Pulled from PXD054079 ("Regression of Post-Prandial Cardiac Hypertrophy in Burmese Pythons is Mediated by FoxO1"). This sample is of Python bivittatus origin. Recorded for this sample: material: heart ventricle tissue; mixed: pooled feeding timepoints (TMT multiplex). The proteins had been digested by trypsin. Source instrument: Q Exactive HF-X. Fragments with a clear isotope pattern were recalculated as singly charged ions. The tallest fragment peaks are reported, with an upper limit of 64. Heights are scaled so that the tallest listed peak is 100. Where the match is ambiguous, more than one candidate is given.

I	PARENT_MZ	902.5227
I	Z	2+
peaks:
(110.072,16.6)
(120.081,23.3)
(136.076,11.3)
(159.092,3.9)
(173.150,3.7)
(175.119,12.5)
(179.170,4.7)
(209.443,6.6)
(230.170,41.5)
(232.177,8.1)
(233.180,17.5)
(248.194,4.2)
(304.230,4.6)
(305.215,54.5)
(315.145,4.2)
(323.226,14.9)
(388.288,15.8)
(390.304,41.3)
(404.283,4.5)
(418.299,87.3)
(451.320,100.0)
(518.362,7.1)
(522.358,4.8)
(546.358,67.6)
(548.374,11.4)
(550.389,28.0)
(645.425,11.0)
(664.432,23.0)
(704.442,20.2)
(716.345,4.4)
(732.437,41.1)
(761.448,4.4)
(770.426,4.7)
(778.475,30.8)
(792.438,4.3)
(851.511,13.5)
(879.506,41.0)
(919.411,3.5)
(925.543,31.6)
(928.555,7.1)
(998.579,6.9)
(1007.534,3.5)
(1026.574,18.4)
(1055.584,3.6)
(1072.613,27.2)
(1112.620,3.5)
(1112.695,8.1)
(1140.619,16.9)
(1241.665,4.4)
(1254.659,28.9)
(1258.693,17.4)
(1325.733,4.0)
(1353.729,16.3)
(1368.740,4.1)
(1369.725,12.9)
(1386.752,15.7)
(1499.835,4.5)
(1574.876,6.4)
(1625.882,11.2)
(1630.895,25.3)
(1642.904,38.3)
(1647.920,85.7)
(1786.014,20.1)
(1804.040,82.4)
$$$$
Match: [+304.2071]-IQWFFNNVK[+304.2071] (near certain, 99%)
Mods: a TMTpro tag on the N-terminus and a TMTpro tag on K9
Elemental formula: C75[13C]14H132N16[15N]4O19
Calculated mass: 1803.0329 Da
Precursor error: -1.1 ppm
Explained intensity: 67%
Bonds covered: 8 of 8
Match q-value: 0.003
Source protein: Titin (TTN, A0A9F5I8Y1)
Position in protein: 3636-3644
Organism: Python bivittatus
Measured neutral mass: 1803.031 Da
Termini: one end was not made by the enzyme
Residues the ladder does not order: none
Ions assigned: 451.320 [y1] | 550.389 [y2] | 664.432 [y3] | 778.475 [y4] | 925.543 [y5] | 1072.613 [y6] | 1258.693 [y7] | 1386.752 [y8] | 418.299 [b1] | 546.358 [b2] | 732.437 [b3] | 879.506 [b4] | 1026.574 [b5] | 1140.619 [b6] | 1254.659 [b7] | 1353.729 [b8] | 761.448 [y4-NH3] | 1055.584 [y6-NH3] | 1241.665 [y7-NH3] | 1369.725 [y8-NH3] | 390.304 [a1] | 518.362 [a2] | 704.442 [a3] | 851.511 [a4] | 998.579 [a5] | 1112.620 [a6] | 1325.733 [a8] | 1804.040 [precursor] | 315.145 [QW internal] | 120.081 [imm(F)] | 159.092 [imm(W)] | 305.215 [tag ion]